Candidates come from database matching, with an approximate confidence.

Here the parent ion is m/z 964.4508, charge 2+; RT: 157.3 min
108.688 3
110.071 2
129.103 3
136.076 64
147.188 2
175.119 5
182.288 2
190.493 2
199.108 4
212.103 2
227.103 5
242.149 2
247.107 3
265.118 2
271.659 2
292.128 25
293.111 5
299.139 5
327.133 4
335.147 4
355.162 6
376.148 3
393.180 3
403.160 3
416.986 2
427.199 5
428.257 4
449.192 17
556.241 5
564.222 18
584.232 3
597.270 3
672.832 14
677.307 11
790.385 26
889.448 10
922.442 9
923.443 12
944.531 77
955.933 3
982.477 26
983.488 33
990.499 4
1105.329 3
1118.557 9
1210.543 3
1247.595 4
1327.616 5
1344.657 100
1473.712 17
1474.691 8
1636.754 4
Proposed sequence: GAYYEPEQTVLIDNC[+57.0215]R (firm, 99%)
Mods: carbamidomethylation on C15
Chemical formula: C83H126N22O29S
Calculated monoisotopic mass: 1926.8782 Da
Matched intensity: 63%
Source protein: IgGFc-binding protein (FCGBP, Q9Y6R7)
Protein positions: 2792-2807
Measured neutral mass: 1926.887 Da
Residues the ladder does not order: G1-Y3
Peak annotations:
| m/z | ion |
|---|---|
| 136.08 | immonium Y |
| 175.12 | y1 |
| 199.11 | EP-CO internal |
| 227.10 | EP internal |
| 265.12 | YE-CO internal |
| 292.13 | b3 |
| 293.11 | YE internal |
| 299.14 | YY-CO internal |
| 327.13 | YY internal |
| 335.15 | y2 |
| 355.16 | PEQ internal |
| 449.19 | y3 |
| 556.24 | a5 |
| 564.22 | y4 |
| 584.23 | b5 |
| 672.83 | y11²⁺ |
| 677.31 | y5 |
| 790.39 | y6 |
| 889.45 | y7 |
| 955.93 | p-NH3²⁺ |
| 990.50 | y8 |
| 1118.56 | y9 |
| 1247.60 | y10 |
| 1327.62 | y11-NH3 |
| 1344.66 | y11 |
| 1473.71 | y12 |
| 1636.75 | y13 |

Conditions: The material is from Homo sapiens. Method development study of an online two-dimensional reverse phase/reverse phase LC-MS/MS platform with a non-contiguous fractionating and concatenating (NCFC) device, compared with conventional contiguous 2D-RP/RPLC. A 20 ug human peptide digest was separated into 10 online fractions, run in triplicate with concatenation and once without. Note that fragmentation was by HCD.